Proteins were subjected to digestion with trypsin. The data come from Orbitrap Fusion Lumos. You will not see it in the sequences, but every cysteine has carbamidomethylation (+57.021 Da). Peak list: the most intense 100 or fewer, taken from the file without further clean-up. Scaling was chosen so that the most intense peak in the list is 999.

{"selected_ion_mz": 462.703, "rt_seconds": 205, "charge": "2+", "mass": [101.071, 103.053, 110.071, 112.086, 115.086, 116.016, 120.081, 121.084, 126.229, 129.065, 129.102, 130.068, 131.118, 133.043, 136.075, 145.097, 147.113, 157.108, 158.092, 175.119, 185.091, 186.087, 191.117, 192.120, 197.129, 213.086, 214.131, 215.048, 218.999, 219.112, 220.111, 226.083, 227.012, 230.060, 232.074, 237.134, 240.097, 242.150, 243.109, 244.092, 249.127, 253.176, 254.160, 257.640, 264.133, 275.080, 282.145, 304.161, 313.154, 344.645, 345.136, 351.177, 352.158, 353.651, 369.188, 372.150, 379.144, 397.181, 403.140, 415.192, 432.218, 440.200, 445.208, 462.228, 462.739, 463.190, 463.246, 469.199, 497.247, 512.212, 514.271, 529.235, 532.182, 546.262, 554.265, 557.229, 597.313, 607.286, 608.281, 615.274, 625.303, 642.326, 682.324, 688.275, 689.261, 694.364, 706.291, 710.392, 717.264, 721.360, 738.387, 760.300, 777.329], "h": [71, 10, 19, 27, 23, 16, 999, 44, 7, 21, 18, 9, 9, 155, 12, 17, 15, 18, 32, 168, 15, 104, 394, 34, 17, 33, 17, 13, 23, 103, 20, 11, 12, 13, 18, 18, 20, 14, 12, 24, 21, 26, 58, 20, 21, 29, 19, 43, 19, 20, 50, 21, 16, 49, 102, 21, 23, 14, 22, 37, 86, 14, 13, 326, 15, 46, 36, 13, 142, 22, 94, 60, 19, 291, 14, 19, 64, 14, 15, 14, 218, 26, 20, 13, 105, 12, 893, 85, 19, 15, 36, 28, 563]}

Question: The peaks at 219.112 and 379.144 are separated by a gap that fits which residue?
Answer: Taking the difference yields 160.032, in agreement with cysteine (C) with carbamidomethylation, residue mass 160.031.

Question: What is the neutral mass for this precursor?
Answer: Taking the proton mass 1.00728 off the m/z and then multiplying by 2 gives 923.391 Da.

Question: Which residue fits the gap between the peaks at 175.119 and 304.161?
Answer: Peak-to-peak difference 129.042; matches glutamate (E), residue mass 129.043.

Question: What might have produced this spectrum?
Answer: FACNQER [very strong]

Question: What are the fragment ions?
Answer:
- 120.081: imm(F)
- 706.291: y5
- 777.329: y6
- 191.117: a2
- 546.262: y4
- 175.119: y1
- 133.043: imm(C(cam))
- 689.261: y5-NH3
- 219.112: b2
- 432.218: y3
- 101.071: imm(Q)
- 529.235: y4-NH3
- 345.136: y5-NH3++
- 353.651: y5++
- 121.084: imm(F) isotope
- 304.161: y2
- 415.192: y3-NH3
- 192.120: a2 isotope
- 158.092: y1-NH3
- 275.080: CN internal
- 760.300: y6-NH3
- 112.086: imm(R-NH3)
- 379.144: b3
- 403.140: CNQ internal
- 372.150: NQE internal
- 344.645: y5-H2O++
- 532.182: CNQE internal
- 232.074: AC internal
- 157.108: y1-H2O
- 688.275: y5-H2O
- 243.109: NQ internal

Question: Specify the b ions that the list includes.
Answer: b2 and b3.

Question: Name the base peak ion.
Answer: m/z 120.081 = imm(F); the immonium ion of phenylalanine.

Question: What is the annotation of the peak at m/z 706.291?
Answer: m/z 706.291 corresponds to y5, i.e. the last 5 residues (CNQER), charge 1+.

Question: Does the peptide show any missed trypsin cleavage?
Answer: Zero.